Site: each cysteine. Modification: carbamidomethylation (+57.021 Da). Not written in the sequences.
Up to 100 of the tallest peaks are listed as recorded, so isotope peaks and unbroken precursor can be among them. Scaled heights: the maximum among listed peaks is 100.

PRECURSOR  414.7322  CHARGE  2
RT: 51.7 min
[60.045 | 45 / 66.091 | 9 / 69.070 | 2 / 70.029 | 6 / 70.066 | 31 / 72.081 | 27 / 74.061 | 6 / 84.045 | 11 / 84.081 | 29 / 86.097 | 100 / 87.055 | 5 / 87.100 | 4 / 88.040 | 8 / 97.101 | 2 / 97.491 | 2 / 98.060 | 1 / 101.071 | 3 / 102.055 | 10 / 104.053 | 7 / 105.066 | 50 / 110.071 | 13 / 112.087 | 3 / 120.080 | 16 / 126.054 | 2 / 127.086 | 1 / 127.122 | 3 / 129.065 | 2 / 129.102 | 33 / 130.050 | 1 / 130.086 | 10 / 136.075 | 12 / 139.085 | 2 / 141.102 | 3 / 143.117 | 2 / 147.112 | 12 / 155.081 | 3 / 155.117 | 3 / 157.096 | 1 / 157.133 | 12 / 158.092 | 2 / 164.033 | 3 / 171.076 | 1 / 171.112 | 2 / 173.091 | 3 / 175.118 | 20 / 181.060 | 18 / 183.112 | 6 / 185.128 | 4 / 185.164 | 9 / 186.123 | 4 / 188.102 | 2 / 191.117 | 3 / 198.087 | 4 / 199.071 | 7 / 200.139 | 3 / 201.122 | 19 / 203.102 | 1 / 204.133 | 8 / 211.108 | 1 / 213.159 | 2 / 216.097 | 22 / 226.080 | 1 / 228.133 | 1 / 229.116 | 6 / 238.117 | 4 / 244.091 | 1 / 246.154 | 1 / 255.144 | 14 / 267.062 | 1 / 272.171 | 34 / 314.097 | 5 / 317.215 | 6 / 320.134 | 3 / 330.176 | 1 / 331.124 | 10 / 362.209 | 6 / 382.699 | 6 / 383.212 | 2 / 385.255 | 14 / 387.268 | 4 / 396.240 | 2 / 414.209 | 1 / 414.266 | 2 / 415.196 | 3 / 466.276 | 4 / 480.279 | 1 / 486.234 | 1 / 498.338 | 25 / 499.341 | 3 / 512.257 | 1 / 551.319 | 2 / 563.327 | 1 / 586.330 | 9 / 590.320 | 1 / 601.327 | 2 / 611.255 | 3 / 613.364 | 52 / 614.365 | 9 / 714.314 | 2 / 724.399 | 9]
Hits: {"SQDLIPR": "99%"}
Modified residues: none
Theoretical neutral mass: 827.4501 Da
Precursor error: -0.3 ppm
Measured neutral mass: 827.450 Da
Residues the ladder does not order: S1-Q2
Marked peaks: 86.097: imm(L/I) | 613.364: y_5 | 60.045: a_1 | 272.171: y_2 | 70.066: imm(P) | 498.338: y_4 | 216.097: b_2 | 175.118: y_1 | 201.122: int. DL-CO | 385.255: y_3 | 255.144: y_2-NH3 | 84.045: imm(Q-NH3) | 331.124: b_3 | 724.399: y_6-NH3 | 614.365: y_5 isotope | 88.040: imm(D) | 199.071: b_2-NH3 | 229.116: int. DL | 362.209: y_6-H2O++ | 314.097: b_3-NH3 | 87.100: imm(L/I) isotope | 198.087: b_2-H2O | 112.087: imm(R-NH3) | 499.341: y_4 isotope | 101.071: imm(Q) | 188.102: a_2 | 158.092: y_1-NH3 | 244.091: int. QD

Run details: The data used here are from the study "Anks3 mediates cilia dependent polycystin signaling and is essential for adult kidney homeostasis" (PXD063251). The sample analysed here came from Mus musculus. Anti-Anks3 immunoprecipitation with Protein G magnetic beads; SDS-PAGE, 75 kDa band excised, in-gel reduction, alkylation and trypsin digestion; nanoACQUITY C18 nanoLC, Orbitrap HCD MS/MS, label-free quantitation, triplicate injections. The sample: strain: Pkd1 flox/flox; Pax8rtTA; TetOCre; material: primary kidney cell culture; extract: anti-Anks3 immunoprecipitate, 75 kDa gel band. Digestion of the proteins employed trypsin. Instrument of acquisition: Q Exactive Plus.